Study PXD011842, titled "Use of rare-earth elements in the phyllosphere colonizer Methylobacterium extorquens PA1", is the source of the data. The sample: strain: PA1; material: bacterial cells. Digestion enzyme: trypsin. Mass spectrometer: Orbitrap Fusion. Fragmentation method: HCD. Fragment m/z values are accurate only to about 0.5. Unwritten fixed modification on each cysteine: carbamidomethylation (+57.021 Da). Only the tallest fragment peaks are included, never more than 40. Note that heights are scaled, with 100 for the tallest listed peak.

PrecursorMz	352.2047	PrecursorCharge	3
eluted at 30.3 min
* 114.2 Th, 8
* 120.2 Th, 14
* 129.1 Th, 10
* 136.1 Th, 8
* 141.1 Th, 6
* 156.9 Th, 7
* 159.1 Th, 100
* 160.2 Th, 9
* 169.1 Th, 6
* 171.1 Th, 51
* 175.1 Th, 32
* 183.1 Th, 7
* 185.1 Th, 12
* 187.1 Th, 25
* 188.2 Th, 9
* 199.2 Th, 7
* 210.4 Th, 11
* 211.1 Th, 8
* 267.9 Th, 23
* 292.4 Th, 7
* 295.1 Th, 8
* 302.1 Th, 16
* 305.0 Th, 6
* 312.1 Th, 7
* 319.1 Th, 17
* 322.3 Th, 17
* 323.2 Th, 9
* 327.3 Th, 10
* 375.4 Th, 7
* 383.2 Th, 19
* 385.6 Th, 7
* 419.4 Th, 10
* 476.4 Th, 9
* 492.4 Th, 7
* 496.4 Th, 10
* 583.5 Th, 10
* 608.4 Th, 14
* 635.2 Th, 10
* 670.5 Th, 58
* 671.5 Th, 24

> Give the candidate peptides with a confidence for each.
{"VVSVSSLAHR": "99%"}

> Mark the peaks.
156.9 y2++, 171.1 a2, 175.1 y1, 199.2 b2, 292.4 y5++, 312.1 y2, 383.2 y3, 496.4 y4, 583.5 y5, 670.5 y6, 671.5 y6 13C